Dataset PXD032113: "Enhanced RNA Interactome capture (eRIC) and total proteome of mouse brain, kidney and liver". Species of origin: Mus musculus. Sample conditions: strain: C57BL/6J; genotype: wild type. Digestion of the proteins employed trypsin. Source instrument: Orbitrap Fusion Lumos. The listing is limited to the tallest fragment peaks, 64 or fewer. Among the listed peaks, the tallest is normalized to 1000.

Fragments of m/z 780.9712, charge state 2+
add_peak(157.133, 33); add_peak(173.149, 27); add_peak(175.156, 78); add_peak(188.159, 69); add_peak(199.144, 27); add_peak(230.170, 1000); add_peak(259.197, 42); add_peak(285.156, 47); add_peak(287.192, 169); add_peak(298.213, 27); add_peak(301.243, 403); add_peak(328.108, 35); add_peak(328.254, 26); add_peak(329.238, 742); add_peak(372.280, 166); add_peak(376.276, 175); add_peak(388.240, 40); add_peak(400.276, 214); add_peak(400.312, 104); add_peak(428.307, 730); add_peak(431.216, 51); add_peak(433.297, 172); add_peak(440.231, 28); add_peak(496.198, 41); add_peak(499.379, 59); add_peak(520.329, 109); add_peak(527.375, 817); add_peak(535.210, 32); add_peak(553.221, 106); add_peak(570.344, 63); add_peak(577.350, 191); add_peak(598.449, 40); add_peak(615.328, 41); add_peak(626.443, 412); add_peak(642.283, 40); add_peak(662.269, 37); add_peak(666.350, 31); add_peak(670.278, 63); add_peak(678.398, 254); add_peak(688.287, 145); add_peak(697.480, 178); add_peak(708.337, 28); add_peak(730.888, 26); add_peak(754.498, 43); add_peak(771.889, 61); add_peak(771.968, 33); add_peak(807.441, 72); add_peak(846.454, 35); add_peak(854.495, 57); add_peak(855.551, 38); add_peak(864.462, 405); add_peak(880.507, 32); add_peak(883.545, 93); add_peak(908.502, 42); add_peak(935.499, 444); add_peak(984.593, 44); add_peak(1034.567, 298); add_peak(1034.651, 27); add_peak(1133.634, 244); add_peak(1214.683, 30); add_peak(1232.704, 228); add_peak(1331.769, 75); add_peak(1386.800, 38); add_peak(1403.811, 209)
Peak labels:
| m/z | ion |
|---|---|
| 199.144 | VV internal |
| 230.170 | intact tag |
| 298.213 | VVV internal |
| 301.243 | a1 |
| 329.238 | b1 |
| 376.276 | y1 |
| 400.312 | a2 |
| 428.307 | b2 |
| 433.297 | y2 |
| 499.379 | a3 |
| 520.329 | y3 |
| 527.375 | b3 |
| 577.350 | y4 |
| 598.449 | a4 |
| 626.443 | b4 |
| 678.398 | y5 |
| 697.480 | b5 |
| 754.498 | b6 |
| 771.968 | precursor-H2O(2+) |
| 807.441 | y6 |
| 846.454 | y7-H2O |
| 855.551 | a7 |
| 864.462 | y7 |
| 883.545 | b7 |
| 935.499 | y8 |
| 984.593 | b8 |
| 1034.567 | y9 |
| 1133.634 | y10 |
| 1214.683 | y11-H2O |
| 1232.704 | y11 |
Likeliest peptide: [+229.1629]-VVVVAGETGSGK[+229.1629]
Assignment confidence: high, 99%
Mods: a TMT 6/10/11-plex tag on the N-terminus and a TMT 6/10/11-plex tag on K12; Calculated monoisotopic mass: 1559.9289 Da; Precursor mass error: -0.6 ppm; Bonds covered: 11 of 11; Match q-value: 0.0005; Source protein: ATP-dependent RNA helicase DHX29 (Dhx29, Q6PGC1); Protein positions: 589-600; Protein's organism: Mus musculus; Measured neutral mass: 1559.928 Da